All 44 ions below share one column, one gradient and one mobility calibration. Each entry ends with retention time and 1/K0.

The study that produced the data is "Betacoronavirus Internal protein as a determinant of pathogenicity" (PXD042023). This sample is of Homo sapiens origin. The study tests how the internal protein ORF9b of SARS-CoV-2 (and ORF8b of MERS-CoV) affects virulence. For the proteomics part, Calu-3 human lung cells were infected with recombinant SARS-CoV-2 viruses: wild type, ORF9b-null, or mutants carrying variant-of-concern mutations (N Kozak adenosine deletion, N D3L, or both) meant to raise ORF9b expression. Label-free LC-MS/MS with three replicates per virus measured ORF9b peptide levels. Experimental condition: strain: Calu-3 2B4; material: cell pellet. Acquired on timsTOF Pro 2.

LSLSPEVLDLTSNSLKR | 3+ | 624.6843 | 43.1 min | 0.919
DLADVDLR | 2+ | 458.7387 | 47.9 min | 0.819
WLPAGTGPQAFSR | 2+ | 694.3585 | 35.6 min | 0.971
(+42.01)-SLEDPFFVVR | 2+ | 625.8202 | 53.2 min | 0.963
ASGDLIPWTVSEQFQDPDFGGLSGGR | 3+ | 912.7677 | 51.8 min | 0.967
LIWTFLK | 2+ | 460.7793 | 45.4 min | 0.812
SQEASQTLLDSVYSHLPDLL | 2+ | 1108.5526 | 55.5 min | 1.234
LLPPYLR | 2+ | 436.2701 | 33.4 min | 0.807
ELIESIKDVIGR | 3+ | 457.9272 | 41.1 min | 0.763
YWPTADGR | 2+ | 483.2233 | 21.9 min | 0.833
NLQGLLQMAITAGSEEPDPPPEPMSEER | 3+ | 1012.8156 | 52.4 min | 1.067
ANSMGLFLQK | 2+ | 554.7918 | 34.3 min | 0.891
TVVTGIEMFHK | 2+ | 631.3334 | 31.5 min | 0.963
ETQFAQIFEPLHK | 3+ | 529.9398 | 40.5 min | 0.828
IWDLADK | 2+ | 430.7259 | 29.5 min | 0.797
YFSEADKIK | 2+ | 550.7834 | 17.6 min | 0.889
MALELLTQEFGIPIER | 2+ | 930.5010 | 53.8 min | 1.144
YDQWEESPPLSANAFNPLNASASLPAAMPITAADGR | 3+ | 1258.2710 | 53.2 min | 1.186
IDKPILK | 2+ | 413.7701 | 14.3 min | 0.812
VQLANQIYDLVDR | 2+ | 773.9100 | 43.8 min | 1.056
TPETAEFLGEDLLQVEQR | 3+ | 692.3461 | 47.7 min | 0.928
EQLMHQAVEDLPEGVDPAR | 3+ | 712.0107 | 36.8 min | 0.895
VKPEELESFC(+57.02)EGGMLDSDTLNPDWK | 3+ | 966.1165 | 44.5 min | 1.036
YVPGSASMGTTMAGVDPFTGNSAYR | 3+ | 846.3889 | 43.3 min | 1.007
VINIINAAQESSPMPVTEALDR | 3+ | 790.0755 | 47.2 min | 0.938
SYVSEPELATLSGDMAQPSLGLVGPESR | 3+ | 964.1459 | 49.3 min | 1.163
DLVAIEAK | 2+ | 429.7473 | 27.6 min | 0.794
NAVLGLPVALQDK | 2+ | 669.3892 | 41.9 min | 0.975
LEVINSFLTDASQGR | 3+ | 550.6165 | 44.2 min | 0.840
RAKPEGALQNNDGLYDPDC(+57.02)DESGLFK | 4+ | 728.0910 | 35.0 min | 0.953
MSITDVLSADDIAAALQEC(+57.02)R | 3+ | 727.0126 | 49.8 min | 0.975
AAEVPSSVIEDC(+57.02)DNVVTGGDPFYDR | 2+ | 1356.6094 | 44.3 min | 1.322
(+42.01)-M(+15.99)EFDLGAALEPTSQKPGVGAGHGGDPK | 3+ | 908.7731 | 39.6 min | 1.051
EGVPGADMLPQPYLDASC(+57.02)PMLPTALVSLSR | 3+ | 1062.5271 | 55.2 min | 1.104
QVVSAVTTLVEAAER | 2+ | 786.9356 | 44.5 min | 1.064
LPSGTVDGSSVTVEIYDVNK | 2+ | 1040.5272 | 40.3 min | 1.220
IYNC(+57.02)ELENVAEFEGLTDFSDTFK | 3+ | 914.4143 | 52.8 min | 1.124
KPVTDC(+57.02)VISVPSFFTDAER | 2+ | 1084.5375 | 44.7 min | 1.253
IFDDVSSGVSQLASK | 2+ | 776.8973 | 38.9 min | 1.047
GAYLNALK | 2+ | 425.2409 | 19.1 min | 0.788
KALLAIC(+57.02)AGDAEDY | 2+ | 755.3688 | 38.4 min | 1.030
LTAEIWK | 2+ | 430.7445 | 29.6 min | 0.743
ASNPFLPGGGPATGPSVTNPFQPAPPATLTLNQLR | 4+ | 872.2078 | 51.5 min | 1.108
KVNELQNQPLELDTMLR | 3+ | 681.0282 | 40.0 min | 0.883